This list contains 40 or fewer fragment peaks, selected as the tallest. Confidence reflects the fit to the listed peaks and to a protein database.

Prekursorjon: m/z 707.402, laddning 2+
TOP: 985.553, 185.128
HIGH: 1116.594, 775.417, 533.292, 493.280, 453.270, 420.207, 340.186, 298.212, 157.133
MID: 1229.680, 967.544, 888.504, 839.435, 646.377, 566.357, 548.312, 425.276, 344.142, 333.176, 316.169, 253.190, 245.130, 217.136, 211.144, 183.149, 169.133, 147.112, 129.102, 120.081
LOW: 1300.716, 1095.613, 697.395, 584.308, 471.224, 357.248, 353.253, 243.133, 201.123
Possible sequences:
  LAIMPLEIISGEK	0.99
PTMs: none; Formula: C64H112N14O19S; Calculated mass: 1412.7949 Da; Intensity explained: 89%; Bond coverage: 11 of 12; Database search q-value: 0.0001; Observed mass: 1412.789 Da
Fragment assignments: {"y1-H2O": 129.10, "y1": 147.11, "a2": 157.13, "internal PL-CO": 183.15, "b2": 185.13, "internal IS": 201.12, "internal PL": 211.14, "internal IM-CO": 217.14, "internal LE": 243.13, "internal IM": 245.13, "b3": 298.21, "internal AIM": 316.17, "y3": 333.18, "internal PLE": 340.19, "y4": 420.21, "internal PLEI": 453.27, "internal MPLE": 471.22, "y9++": 493.28, "y5": 533.29, "internal PLEII": 566.36, "y6": 646.38, "y7": 775.42, "y8": 888.50, "y9-H2O": 967.54, "y9": 985.55, "y10": 1116.59, "y11": 1229.68, "y12": 1300.72}

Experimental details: Enzyme: trypsin. Which instrument and fragmentation? Orbitrap Exploris 480 and HCD.